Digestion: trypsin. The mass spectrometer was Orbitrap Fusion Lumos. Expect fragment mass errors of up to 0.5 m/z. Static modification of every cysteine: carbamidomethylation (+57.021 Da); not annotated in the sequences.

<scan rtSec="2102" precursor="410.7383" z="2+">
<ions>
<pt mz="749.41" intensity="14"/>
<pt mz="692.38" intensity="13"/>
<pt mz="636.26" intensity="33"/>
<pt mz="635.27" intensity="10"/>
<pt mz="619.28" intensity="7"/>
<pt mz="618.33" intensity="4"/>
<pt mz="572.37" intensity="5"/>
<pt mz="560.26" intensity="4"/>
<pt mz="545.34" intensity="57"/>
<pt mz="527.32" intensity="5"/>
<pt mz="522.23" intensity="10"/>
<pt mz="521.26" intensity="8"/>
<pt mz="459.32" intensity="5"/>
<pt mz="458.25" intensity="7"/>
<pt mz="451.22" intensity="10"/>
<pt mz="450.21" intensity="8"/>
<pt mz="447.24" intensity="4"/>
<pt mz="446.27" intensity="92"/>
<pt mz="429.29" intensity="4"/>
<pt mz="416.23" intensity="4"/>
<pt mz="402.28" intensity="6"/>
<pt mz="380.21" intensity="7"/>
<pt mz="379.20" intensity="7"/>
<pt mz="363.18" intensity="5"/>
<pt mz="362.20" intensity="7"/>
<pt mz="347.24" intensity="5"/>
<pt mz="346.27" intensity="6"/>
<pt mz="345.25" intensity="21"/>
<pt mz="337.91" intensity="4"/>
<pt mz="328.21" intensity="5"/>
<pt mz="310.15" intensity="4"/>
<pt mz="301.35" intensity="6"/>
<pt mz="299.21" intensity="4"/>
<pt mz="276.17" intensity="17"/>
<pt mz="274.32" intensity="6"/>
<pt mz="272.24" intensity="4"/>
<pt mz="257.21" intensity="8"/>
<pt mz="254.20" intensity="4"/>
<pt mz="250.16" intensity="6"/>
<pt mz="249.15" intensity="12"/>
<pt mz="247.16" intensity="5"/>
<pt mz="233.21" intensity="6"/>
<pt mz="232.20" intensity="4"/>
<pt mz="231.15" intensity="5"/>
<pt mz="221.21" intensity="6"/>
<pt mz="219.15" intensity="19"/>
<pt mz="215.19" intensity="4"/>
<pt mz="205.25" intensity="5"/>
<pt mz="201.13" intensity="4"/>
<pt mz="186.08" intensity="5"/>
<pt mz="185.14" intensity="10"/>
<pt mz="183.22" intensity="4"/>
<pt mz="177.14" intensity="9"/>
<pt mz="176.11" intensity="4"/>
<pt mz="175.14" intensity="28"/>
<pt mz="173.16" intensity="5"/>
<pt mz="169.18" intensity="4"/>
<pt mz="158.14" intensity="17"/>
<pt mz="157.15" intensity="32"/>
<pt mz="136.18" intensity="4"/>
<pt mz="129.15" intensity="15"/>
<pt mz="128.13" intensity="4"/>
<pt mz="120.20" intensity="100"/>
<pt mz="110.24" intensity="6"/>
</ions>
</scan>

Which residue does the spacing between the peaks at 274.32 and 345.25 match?
The distance between the peaks is 70.93, which fits the residue mass of alanine (A), 71.04.

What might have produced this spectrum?
AGFVTAVR (very high, 99%)

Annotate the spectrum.
120.20  imm. F
446.27  y4
545.34  y5
157.15  y1-H2O
175.14  y1
345.25  y3
276.17  b3
129.15  b2
749.41  y7
692.38  y6
257.21  y2-NH3
458.25  b5-H2O
274.32  y2
527.32  y5-H2O
328.21  y3-NH3
447.24  y4 isotope
618.33  a7
429.29  y4-NH3

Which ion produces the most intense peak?
The ion observed at m/z 120.20 is imm. F. It represents the immonium ion of phenylalanine.

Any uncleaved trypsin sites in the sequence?
The peptide contains none.